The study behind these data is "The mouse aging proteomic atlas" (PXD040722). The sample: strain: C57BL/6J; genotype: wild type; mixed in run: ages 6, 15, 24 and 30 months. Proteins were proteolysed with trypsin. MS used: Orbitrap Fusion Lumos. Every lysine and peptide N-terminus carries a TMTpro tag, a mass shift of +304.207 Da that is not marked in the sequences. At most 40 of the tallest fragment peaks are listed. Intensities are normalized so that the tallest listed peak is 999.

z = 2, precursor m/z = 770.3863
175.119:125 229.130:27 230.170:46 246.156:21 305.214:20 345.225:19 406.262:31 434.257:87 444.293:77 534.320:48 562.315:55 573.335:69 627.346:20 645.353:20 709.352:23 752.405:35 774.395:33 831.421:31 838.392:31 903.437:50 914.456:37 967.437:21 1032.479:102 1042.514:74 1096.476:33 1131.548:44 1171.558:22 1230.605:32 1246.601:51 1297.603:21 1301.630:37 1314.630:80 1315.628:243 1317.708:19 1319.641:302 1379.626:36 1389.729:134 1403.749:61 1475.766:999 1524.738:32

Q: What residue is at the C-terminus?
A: Arginine, symbol R.

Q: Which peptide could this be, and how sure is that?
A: EQM(ox)EEEVVAR
Chance of being right: 99%

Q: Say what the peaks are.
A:
y1	175.119
y2-NH3	229.130
y2	246.156
whole tag	305.214
y3	345.225
a1	406.262
b1	434.257
y4	444.293
a2	534.320
b2	562.315
y5	573.335
b3-CH4SO	645.353
b3	709.352
b4-CH4SO	774.395
y7	831.421
b4	838.392
b5-CH4SO	903.437
y8-CH4SO	914.456
b5	967.437
b6-CH4SO	1032.479
y9-CH4SO	1042.514
b6	1096.476
b7-CH4SO	1131.548

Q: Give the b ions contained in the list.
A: b1, b2, b3, b4, b5 and b6.

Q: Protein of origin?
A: Myosin-14 (Myh14, Q6URW6), residues 1371 to 1380.

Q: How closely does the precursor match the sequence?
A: Theory gives m/z 770.3858; the error is then +0.6 ppm.

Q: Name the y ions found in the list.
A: y1, y2, y3, y4, y5 and y7.